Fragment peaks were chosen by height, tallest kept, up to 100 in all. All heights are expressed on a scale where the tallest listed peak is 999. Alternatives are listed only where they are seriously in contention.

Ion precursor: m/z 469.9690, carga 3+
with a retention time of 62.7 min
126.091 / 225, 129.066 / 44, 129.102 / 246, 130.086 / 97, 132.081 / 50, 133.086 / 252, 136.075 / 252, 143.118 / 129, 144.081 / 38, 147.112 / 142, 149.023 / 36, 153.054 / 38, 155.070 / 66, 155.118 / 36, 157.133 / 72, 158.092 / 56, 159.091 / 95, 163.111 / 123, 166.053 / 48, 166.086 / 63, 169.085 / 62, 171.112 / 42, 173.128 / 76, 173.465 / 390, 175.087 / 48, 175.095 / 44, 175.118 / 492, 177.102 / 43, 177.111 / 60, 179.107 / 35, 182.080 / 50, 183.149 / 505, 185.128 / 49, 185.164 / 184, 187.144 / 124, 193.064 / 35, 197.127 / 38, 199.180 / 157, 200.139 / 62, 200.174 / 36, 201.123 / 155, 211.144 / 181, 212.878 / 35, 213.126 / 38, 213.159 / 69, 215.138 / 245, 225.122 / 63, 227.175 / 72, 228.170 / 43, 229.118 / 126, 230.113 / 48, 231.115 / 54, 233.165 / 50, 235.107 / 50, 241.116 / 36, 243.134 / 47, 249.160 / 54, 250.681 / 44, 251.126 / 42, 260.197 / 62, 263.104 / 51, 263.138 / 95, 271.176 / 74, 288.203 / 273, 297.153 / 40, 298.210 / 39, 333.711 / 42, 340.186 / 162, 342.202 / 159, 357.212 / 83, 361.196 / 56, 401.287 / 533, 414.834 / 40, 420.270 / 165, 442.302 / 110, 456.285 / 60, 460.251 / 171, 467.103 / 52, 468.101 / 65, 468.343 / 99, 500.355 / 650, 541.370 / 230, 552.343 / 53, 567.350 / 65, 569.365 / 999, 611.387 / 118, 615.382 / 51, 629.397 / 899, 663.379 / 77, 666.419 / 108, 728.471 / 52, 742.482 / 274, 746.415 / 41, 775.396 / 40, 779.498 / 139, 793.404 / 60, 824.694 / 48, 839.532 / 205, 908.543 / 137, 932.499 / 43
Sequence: KVEIVPLEVIIR
Reliability: 99%
Calculated mass: 1406.8861 Da | Precursor mass error: -0.6 ppm | Intensity explained: 57% | Cleavages seen: 9 of 11 | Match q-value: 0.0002 | Precursor neutral mass: 1406.885 Da | Order not shown by the fragments: K1-V2, I4-V5
Matched peaks: 175.118 (y1); 288.203 (y2); 401.287 (y3); 500.355 (y4); 250.681 (y4(2+)); 629.397 (y5); 742.482 (y6); 839.532 (y7); 420.270 (y7(2+)); 228.170 (b2); 357.212 (b3); 179.107 (b3(2+)); 569.365 (b5); 666.419 (b6); 333.711 (b6(2+)); 779.498 (b7); 908.543 (b8); 158.092 (y1-NH3); 271.176 (y2-NH3); 611.387 (y5-H2O); 211.144 (b2-NH3); 340.186 (b3-NH3); 552.343 (b5-NH3); 200.174 (a2); 541.370 (a5); 185.164 (int IV-CO); 197.127 (int VP); 199.180 (int II-CO); 201.123 (int VE-CO); 213.159 (int IV); 215.138 (int EI-CO); 225.122 (int EI-H2O); 227.175 (int II); 229.118 (int VE); 243.134 (int EI); 342.202 (int VEI)

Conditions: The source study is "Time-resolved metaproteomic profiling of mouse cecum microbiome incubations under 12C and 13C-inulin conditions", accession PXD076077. Cecal microbial cells incubated anaerobically at 37 °C in 10-fold diluted Gifu medium with 4 g/l inulin or U-13C-inulin; proteins trypsin-digested; label-free DDA LC-MS/MS on Orbitrap Fusion. The enzyme used for digestion was trypsin. The mass spectrometer used was Orbitrap Fusion, with HCD as the fragmentation method.